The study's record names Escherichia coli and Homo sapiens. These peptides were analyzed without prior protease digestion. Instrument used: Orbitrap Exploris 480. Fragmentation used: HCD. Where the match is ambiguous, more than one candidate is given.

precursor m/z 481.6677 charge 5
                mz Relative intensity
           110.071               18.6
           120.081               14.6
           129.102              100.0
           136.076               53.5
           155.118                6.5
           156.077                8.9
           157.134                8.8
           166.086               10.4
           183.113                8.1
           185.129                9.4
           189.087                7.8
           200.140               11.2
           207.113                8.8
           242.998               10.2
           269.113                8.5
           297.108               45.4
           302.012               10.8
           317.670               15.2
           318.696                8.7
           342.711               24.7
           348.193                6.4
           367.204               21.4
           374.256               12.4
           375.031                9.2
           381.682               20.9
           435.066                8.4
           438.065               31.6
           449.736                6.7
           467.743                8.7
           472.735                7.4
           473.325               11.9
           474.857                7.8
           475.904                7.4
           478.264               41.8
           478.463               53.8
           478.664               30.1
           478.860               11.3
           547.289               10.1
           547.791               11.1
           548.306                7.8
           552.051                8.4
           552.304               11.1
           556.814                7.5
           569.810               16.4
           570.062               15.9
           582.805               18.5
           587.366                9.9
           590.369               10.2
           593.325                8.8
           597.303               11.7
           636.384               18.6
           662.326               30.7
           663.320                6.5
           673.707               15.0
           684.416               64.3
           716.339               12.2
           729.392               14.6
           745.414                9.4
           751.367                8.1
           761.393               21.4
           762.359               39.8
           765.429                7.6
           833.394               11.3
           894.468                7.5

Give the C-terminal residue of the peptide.
Alanine, symbol A.

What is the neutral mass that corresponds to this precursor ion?
2403.302 Da, obtained as 5 × (m/z − 1.00728).

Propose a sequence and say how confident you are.
KAWGGKKENLKAAQEEYVKRA
Match probability: 0.99

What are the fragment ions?
* 136.076 = immonium Y
* 183.113 = b2-NH3
* 200.140 = b2
* 318.696 = y5 2+
* 374.256 = y3
* 473.325 = y4
* 478.264 = precursor-NH3 5+
* 478.463 = precursor-NH3 5+ 13C
* 478.664 = precursor-NH3 5+ 13C2
* 478.860 = precursor-NH3 5+ 13C3
* 547.289 = y9 2+
* 547.791 = y9 2+ 13C
* 548.306 = b10-NH3 2+
* 556.814 = b10 2+
* 582.805 = y10 2+
* 636.384 = y5
* 673.707 = y18 3+
* 765.429 = y6
* 894.468 = y7

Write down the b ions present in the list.
b2 and b10.